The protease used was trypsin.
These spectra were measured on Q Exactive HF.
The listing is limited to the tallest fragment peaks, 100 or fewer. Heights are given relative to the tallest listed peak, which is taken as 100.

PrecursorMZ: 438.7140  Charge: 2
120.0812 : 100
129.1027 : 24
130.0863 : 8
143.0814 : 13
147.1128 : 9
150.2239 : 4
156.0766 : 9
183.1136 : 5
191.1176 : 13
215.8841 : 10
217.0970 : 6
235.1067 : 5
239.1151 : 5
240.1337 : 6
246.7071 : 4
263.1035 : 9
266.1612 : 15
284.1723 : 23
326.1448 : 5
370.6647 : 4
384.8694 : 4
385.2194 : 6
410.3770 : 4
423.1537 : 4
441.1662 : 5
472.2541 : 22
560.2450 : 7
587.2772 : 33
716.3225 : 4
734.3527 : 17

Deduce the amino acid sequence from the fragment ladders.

Precursor neutral mass is 875.413 Da (m/z 438.7140, charge state 2+).

y-ion ladder, read starting at the C-terminus, from H2O plus a proton (19.018):
y1 147.1128: +128.0950 = K
y2 284.1723: +137.0595 = H
y3 385.2194: +101.0471 = T
y4 472.2541: +87.0347 = S
y5 587.2772: +115.0231 = D
y6 734.3527: +147.0755 = F
Remainder from the last y ion to MH+: 142.07 = a mass that would fit A + A

Putting the steps together: [142.07 Da]FDSTHK. This is not a full sequence.

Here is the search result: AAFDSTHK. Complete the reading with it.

142.07 Da is AA, whose residues add up to 142.074.
Peptide mass: 875.414 Da (calculated).

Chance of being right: 0.99
Marked peaks:
immonium F: 120.08
y1-H2O: 129.10
y1-NH3: 130.09
b2: 143.08
y1: 147.11
int. FD-CO: 235.11
int. TH: 239.12
int. FD: 263.10
y2-H2O: 266.16
y2: 284.17
int. STH: 326.14
y3: 385.22
y4: 472.25
y5: 587.28
y6: 734.35